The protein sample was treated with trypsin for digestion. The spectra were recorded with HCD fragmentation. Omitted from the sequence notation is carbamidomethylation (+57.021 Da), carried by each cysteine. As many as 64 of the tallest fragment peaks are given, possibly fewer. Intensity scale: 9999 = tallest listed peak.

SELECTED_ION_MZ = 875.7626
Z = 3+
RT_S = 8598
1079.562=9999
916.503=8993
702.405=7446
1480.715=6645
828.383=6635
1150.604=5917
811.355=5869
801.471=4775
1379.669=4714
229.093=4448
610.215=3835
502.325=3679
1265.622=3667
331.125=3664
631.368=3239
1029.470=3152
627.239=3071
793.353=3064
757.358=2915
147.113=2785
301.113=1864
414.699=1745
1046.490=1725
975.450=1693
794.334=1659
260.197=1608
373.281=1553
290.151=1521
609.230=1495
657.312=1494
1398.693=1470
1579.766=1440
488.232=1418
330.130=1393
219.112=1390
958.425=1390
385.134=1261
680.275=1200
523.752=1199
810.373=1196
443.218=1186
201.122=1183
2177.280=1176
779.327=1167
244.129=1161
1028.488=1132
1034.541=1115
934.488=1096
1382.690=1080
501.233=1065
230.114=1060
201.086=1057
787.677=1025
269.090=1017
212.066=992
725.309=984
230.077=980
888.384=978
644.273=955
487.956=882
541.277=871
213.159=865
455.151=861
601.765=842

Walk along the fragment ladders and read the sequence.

Given a precursor m/z of 875.7626 and a charge of 3+, the neutral mass equals 2624.266 Da.

From a start of water plus a proton (19.018), the y ions read from the C-terminal end:
y1 147.113: +128.095 = K
y2 260.197: +113.084 = L/I
y3 373.281: +113.084 = L/I
y4 502.325: +129.044 = E
y5 631.368: +129.043 = E
y6 702.405: +71.037 = A
y7 801.471: +99.066 = V
y8 916.503: +115.032 = D
y9 1079.562: +163.059 = Y
y10 1150.604: +71.042 = A
y11 1265.622: +115.018 = D
y12 1379.669: +114.047 = N
y13 1480.715: +101.046 = T
y14 1579.766: +99.051 = V
From the final y ion to the full peptide (MH+): 1045.51 = a gap of unknown composition

b-ion ladder, read starting at the N-terminus, from a single proton (1.007):
b2 229.093: +228.086 = a gap (could be M + P, or N + N, in either order)
b(n) 828.383: +599.290 = a gap of unknown composition
b(n) 975.450: +147.067 = F
b(n) 1046.490: +71.040 = A

Together the steps give {228.086}{599.290}FAVTNDAYDVAEELLK, with each open stretch written as its mass. Read L as L or I.

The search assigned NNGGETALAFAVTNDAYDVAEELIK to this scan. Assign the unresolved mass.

NN weighs 228.086, for the gap of 228.086.
GGETALA weighs 599.291, for the gap of 599.290.
Whole peptide: calculated 2624.261 Da, measured 2624.266.

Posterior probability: 99%
Labelled peaks: 1079.562 [y9] | 916.503 [y8] | 702.405 [y6] | 1480.715 [y13] | 828.383 [b9] | 1150.604 [y10] | 811.355 [b9-NH3] | 801.471 [y7] | 1379.669 [y12] | 229.093 [b2] | 502.325 [y4] | 1265.622 [y11] | 331.125 [TND internal] | 631.368 [y5] | 1029.470 [b11-NH3] | 627.239 [b7-NH3] | 147.113 [y1] | 301.113 [NDA internal] | 1046.490 [b11] | 975.450 [b10] | 260.197 [y2] | 373.281 [y3] | 290.151 [AFA internal] | 1579.766 [y14] | 330.130 [AEE internal] | 219.112 [AF internal] | 958.425 [b10-NH3] | 810.373 [b9-H2O] | 201.122 [VT internal] | 1028.488 [b11-H2O] | 201.086 [AE internal] | 269.090 [b3-NH3] | 212.066 [b2-NH3] | 230.077 [ND internal] | 455.151 [b5-NH3]